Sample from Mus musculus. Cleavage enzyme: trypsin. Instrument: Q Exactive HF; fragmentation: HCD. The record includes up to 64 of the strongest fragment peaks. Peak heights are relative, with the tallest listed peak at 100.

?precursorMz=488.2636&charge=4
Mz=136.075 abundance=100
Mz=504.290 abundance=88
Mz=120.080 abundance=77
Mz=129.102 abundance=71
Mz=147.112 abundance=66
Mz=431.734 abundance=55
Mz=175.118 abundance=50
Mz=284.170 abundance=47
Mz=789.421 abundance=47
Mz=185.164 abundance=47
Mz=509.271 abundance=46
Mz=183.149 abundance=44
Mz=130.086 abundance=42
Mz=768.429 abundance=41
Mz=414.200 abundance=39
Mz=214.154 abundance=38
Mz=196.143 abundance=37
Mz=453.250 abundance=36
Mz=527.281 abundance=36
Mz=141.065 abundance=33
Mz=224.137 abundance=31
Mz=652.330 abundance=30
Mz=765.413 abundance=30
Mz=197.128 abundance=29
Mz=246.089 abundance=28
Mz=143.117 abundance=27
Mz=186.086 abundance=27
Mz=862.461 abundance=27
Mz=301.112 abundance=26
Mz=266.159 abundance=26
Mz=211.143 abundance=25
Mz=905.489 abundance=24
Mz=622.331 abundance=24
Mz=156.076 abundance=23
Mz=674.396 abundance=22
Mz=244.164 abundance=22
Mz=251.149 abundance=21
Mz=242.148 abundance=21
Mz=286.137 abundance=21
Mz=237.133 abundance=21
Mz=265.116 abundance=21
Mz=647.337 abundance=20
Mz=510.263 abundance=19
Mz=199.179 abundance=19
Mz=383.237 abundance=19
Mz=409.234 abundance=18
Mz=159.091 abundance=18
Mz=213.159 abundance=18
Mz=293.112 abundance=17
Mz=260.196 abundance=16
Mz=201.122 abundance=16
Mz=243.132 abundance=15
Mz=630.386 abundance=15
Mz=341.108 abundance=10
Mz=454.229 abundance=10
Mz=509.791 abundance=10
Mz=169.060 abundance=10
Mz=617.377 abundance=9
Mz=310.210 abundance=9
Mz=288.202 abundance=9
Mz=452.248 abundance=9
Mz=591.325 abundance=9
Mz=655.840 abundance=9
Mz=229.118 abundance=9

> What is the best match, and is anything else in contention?
QLIDGLEYLHSQGIVHK
Match probability: 0.99

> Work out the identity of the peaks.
[(136.075, "imm. Y"), (129.102, "y1-H2O+"), (147.112, "y1+"), (284.170, "y2+"), (509.271, "b5-H2O+"), (130.086, "y1-NH3+"), (768.429, "y7+"), (214.154, "a2+"), (453.250, "y8++"), (527.281, "b5+"), (224.137, "b2-H2O+"), (266.159, "y2-H2O+"), (905.489, "y8+"), (242.148, "b2+"), (286.137, "internal-IDG"), (647.337, "y11-NH3++"), (383.237, "y3+"), (509.791, "y9++"), (452.248, "b4-H2O+"), (591.325, "y10++"), (655.840, "y11++")]